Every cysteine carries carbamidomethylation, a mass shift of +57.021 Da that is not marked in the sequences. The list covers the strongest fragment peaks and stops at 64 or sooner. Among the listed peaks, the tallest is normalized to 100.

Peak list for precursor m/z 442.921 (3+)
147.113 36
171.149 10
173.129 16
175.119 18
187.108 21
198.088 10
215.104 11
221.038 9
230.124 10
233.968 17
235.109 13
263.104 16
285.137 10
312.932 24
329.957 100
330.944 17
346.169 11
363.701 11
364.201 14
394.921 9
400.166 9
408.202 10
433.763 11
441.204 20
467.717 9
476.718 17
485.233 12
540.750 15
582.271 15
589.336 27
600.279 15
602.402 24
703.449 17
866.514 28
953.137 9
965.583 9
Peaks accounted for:
175.119 y1
235.109 a2
263.104 b2
433.763 y7(2+)
602.402 y5
703.449 y6
866.514 y7
965.583 y8
Peptide matches:
#1 FDVVYTSVLKR: 99%
PTMs: none
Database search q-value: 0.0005
Measured neutral mass: 1325.741 Da

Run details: Conditions of this sample: organism: Plasmodium falciparum; strain: NF54; extract: streptavidin pull-down of biotinylated proteins; method: nanoLC-MS/MS Orbitrap Exploris 480 DDA positive mode. The enzyme used for digestion was trypsin. Frag. method: HCD.